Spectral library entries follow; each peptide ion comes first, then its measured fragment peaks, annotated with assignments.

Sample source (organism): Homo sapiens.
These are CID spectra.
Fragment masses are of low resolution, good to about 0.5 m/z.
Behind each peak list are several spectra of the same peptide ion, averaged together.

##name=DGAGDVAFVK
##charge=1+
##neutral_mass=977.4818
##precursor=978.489
M/Z  Height  assignment
318.20  1
354.20  2
380.20  2
381.30  1
388.90  2
393.20  8  y3
398.20  4
400.10  3
402.90  1
416.10  3
417.10  2
423.20  2
433.30  2
442.20  1
444.00  1
447.20  1
451.30  2
453.20  2
464.40  11  y4
468.90  2
470.20  3
471.20  3
472.20  2
479.30  1
483.30  2
490.30  1
497.20  4
499.30  1
500.10  1
501.20  3
515.20  4
516.00  2
518.20  3
527.30  1
531.80  2
541.20  2
543.30  2
544.50  1
545.40  2
550.30  2
561.30  3
563.40  34  y5
568.30  6
569.20  4
570.30  3
571.30  2
572.30  2
582.00  1
586.30  6
587.20  2
588.00  2
589.40  2
598.20  4
599.00  1
600.40  4
612.10  1
615.40  3
616.20  5
617.20  3
618.10  5
626.30  2
634.10  2
640.30  6
642.10  2
644.30  2
658.40  2
660.50  3
661.20  2
667.00  1
669.30  2
670.00  2
678.10  2
685.20  1
686.50  1
687.30  5
688.20  3
688.80  2
697.30  6
697.90  2
699.40  5
705.60  2
715.30  24  b8-H2O
716.30  3  b8-H2O M+1
717.40  6
733.40  27  b8
735.50  5
743.00  2
760.90  1
769.30  1
786.40  3
787.30  3
796.50  4
804.40  2
806.50  4
814.50  20  b9-H2O
832.40  17  b9
845.40  2
863.50  100  y9
960.30  22
961.40  16
$$$$
Conf.: 99%

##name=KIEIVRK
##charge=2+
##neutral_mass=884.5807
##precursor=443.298
M/Z  Height  assignment
129.00  9  y1-H2O
197.10  5
213.10  1
224.20  1
225.20  2
242.20  3  b2
295.10  3
296.00  2
296.90  7
298.00  1
303.30  2
309.10  6
310.00  3
311.00  6
312.00  1
321.10  1
325.00  2
326.00  2
327.00  3
327.90  2
336.20  2
337.20  1
341.00  1
343.10  1
353.20  2  b3-H2O
354.10  3
355.00  3
356.00  1
361.70  1
368.20  1
369.10  3
370.10  7
371.00  15
372.00  1
376.90  2
379.40  59  y6(2+)
380.40  2
383.00  2
384.00  4
385.00  2
386.00  2
387.10  2
397.10  2
398.10  4
399.00  10
400.00  12
401.00  2
402.30  5  y3
403.30  1  y3 M+1
412.90  1
413.90  2
421.20  1
425.10  6
426.10  11
427.00  2
434.70  100  parent-H2O(2+)
435.40  22
484.30  1
515.40  10  y4
516.40  8
517.40  1
583.40  1
626.40  4  y5-H2O
627.40  2
629.40  6
630.50  2
644.50  47  y5
645.40  15  y5 M+1
739.50  6
740.50  4
757.50  56  y6
758.50  22  y6 M+1
759.50  1
767.50  1
$$$$
Conf.: 99%

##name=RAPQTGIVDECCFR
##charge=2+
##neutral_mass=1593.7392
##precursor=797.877
M/Z  Height  assignment
305.20  1
322.30  2
408.30  1
425.40  2
453.40  2  b4
471.50  1
494.30  1
510.50  1
511.30  2
526.40  2  a5
528.30  21  y4
529.30  4  y4 M+1
554.20  2
611.50  2  b6
623.30  3
637.50  1
639.30  12  y5-H2O
640.40  5  y5-H2O M+1
655.30  2
657.30  94  y5
658.30  22  y5 M+1
659.30  4
667.20  1
675.60  2
676.50  1
679.40  1
684.60  2
696.50  3  a7
697.40  2
707.60  2
711.30  1
720.00  2  y13(2+)
724.50  8  b7
725.50  2  b7 M+1
754.40  1
755.30  2  y6-NH3
756.40  1  y6-NH3 M+1
759.00  1
763.50  1
767.30  7
768.70  3
772.20  11  y6
773.30  4  y6 M+1
775.90  11
776.60  8
777.80  2
778.50  2
780.20  10
781.10  23
782.40  3
789.20  27  parent-H2O(2+)
790.10  5
806.60  1
823.50  7  b8
824.60  3  b8 M+1
840.60  2
841.70  1
854.30  1
866.60  3
867.70  1
871.50  3  y7
872.50  1  y7 M+1
894.50  2
920.50  3  b9-H2O
921.60  17  b9-NH3
922.60  7  b9-NH3 M+1
938.50  100  b9
939.60  40  b9 M+1
940.70  5
984.50  1
1039.50  2
1040.80  1
1041.60  3  y9
1042.60  2  y9 M+1
1050.60  3  b10-NH3
1051.60  1  b10-NH3 M+1
1067.60  16  b10
1068.70  7  b10 M+1
1069.70  1
1124.60  1
1125.70  1
1142.70  4
1143.60  2
1170.60  3  b11
1171.70  2  b11 M+1
1256.60  1
1273.60  6  b12
1274.60  3  b12 M+1
1367.60  15  y12
1368.60  10  y12 M+1
1369.80  2
1392.60  3
1393.80  2
1403.80  1
1420.60  5
1421.60  5
1422.80  1
1438.60  8  y13
1439.60  4  y13 M+1
1536.80  1
$$$$
Conf.: 99%

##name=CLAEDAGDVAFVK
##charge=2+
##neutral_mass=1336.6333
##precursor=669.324
M/Z  Height  assignment
218.00  15
261.10  9
331.30  9
345.20  14
413.90  8
417.20  10  b4
435.40  12
466.40  9
473.20  10
474.10  12
485.90  10
490.10  12
491.10  35
495.20  14
504.40  15
509.00  7
528.10  9
532.20  21  b5
533.30  7  b5 M+1
541.40  10
547.50  17
549.70  10
551.60  18
553.30  15
561.10  20
577.30  7
583.50  9
586.70  10
589.20  8
597.30  8
608.00  9
611.50  10
612.80  15
615.60  8
619.10  12
623.90  13
624.40  19
627.80  13
634.00  9
638.30  14
642.00  12
644.10  11
645.20  15
647.50  99
648.40  40
649.40  8
651.10  35
652.30  18
653.10  11
655.20  12
656.80  14
658.20  18
658.90  18
660.10  51
661.00  64
662.20  13
663.40  8
691.30  41
692.20  25
749.30  12
766.70  9
777.70  9
787.40  8
799.50  14
803.40  7
805.50  8
806.40  24  y8
807.60  9  y8 M+1
817.30  7
829.30  16
847.50  35
848.30  16
864.60  11
872.50  9
886.40  11
902.20  7
916.40  15
917.50  22
918.50  10
921.40  24  y9
923.50  16
929.50  7
943.00  8
962.90  9
990.30  11
1007.50  43
1008.50  24
1009.30  9
1029.30  11
1058.70  7
1060.50  11
1092.40  13  b11
1093.60  8  b11 M+1
1120.50  41
1121.50  40  y11
1191.60  100  b12
1192.60  57  b12 M+1
1193.60  20
1209.70  18
1210.70  14
$$$$
Conf.: 90%